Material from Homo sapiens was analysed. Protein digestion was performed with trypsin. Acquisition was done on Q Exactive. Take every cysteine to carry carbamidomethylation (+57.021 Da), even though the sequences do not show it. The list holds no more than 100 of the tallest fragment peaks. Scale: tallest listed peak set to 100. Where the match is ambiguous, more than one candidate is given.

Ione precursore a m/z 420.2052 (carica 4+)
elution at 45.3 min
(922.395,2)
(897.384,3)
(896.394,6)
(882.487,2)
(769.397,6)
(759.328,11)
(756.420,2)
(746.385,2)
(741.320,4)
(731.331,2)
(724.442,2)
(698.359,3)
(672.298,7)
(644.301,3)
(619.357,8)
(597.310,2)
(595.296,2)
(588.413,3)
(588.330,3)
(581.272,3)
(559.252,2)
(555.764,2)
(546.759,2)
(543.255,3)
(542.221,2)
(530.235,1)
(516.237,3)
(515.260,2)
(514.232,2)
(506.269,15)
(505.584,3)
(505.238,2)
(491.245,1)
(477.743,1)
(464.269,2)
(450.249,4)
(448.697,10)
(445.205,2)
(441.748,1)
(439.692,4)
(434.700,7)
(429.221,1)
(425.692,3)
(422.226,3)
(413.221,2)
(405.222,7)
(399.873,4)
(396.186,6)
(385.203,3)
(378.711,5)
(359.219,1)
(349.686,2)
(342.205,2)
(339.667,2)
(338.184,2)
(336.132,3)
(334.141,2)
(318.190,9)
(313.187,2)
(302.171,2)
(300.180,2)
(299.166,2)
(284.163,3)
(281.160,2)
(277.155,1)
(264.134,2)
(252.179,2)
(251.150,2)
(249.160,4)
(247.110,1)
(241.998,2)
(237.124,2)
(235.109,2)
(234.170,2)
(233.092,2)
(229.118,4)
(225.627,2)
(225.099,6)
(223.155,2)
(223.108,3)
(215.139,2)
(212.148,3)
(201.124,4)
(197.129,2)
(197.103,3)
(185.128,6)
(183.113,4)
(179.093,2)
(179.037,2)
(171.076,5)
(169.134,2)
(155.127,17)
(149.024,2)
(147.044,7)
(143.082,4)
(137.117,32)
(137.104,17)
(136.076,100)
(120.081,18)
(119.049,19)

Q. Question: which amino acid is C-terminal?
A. Lysine, written K.

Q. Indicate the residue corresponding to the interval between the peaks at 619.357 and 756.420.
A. Subtraction gives 137.063, which matches the residue mass of histidine (H) (137.059).

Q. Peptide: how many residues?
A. The peptide is 13 residues long.

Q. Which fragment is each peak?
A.
155.13	y1
318.19	y2
405.22	y3
506.27	y4
619.36	y5
756.42	y6
378.71	y6^2
422.23	y7^2
505.58	y12^3
559.25	b4
922.40	b7
530.24	b8^2
137.12	y1-H2O
300.18	y2-H2O
413.22	y7-H2O^2
477.74	y8-H2O^2
542.22	b4-NH3
672.30	b11-NH3^2
197.10	internal SH-CO
197.13	internal IT-H2O
215.14	internal IT
223.16	internal HI-CO
225.10	internal SH
251.15	internal HI
281.16	internal NR[Label:13C(6)15N(4)]
284.16	internal ITS-H2O
302.17	internal ITS
338.18	internal SHI
396.19	internal NR[Label:13C(6)15N(4)]D
543.26	internal NR[Label:13C(6)15N(4)]DF
120.08	imm. F
136.08	imm. Y

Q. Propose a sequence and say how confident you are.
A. YNR[Label:13C(6)15N(4)]DFESHITSYK[Label:13C(6)15N(2)], probability 0.99

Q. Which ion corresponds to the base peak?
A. The signal at m/z 136.076 is annotated imm. Y: the immonium ion of tyrosine.

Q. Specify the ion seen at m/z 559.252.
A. m/z 559.252 is b4: the first 4 residues (YNRD), charge 1+.

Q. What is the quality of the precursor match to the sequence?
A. From the calculated m/z, 420.2051, an error of +0.2 ppm follows.